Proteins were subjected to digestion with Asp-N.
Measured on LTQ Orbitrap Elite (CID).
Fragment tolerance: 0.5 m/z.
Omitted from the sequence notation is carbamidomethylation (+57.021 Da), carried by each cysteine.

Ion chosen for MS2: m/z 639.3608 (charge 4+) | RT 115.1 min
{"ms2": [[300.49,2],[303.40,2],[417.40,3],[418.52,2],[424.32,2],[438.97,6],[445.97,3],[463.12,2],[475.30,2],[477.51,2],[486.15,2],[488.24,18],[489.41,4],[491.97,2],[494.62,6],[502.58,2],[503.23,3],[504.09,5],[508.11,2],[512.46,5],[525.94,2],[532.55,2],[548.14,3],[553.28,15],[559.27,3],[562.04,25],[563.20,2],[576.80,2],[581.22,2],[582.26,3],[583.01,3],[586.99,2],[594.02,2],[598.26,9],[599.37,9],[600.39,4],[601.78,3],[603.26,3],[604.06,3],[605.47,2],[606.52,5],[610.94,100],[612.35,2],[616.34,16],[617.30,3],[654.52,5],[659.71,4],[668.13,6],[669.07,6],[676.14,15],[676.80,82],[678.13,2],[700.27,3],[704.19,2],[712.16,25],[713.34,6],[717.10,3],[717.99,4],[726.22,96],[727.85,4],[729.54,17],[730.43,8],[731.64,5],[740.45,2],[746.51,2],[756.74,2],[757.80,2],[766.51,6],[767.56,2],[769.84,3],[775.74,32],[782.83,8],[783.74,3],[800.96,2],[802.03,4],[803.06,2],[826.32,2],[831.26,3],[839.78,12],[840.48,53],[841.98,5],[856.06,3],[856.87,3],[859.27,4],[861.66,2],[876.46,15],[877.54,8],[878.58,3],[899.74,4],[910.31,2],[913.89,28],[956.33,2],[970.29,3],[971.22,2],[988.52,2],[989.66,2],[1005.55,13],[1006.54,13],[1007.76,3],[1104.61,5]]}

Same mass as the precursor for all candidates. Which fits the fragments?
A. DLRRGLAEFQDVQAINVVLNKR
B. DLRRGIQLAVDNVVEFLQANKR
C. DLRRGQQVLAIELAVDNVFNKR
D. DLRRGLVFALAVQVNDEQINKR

DLRRGIQLAVDNVVEFLQANKR, candidate B. Matched b and y ions: 12 for A, 26 for B, 11 for C and 10 for D.

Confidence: very high, 99%
Marked peaks:
ion	m/z
y4	488.24
y4 iso1	489.41
b10^2	562.04
b5	598.26
y5	616.34
y5 iso1	617.30
b12^2	676.80
b13^2	726.22
y6	729.54
y6 iso1	730.43
b14^2	775.74
y14^2	802.03
b15^2	839.78
y7	876.46
y7 iso1	877.54
y8	1005.55
b9-NH3	1006.54